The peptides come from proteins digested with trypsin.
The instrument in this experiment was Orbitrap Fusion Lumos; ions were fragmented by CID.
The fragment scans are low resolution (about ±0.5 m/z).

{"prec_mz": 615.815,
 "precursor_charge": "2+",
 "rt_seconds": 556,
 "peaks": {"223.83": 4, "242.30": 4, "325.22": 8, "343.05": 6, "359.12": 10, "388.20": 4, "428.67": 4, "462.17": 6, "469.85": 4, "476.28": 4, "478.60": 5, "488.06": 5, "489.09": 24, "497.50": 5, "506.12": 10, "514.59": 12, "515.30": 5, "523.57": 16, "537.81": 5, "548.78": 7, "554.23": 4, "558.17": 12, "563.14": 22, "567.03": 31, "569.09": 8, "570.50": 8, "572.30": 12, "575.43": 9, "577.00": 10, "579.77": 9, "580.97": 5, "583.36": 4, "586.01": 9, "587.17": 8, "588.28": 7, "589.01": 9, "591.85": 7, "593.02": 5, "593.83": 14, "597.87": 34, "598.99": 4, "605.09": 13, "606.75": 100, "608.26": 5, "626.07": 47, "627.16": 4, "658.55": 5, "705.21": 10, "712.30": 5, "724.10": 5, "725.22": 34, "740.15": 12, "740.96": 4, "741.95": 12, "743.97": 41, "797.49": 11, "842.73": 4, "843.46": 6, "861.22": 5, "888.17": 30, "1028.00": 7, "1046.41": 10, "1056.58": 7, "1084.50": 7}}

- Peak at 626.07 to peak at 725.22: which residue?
  The separation is 99.15, consistent with valine (V) at residue mass 99.07.

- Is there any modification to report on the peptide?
  None to report.

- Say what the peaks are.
    388.20 y3
  489.09 y4
  626.07 y5
  725.22 y6
  888.17 y7
  1046.41 y9
  523.57 y9++
  567.03 y10++
  343.05 b4
  506.12 b5
  605.09 b6
  741.95 b7
  608.26 y5-H2O
  514.59 y9-H2O++
  558.17 y10-H2O++
  223.83 b3-H2O
  488.06 b5-H2O
  724.10 b7-H2O
  606.75 p-H2O++
  627.16 y5 isotope

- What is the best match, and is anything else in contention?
  PSGTYVHTVNR
Match probability: 99%

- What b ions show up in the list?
  b4, b5, b6 and b7.

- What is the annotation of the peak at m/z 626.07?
  The peak at m/z 626.07 belongs to y5, i.e. the last 5 residues (HTVNR), charge 1+.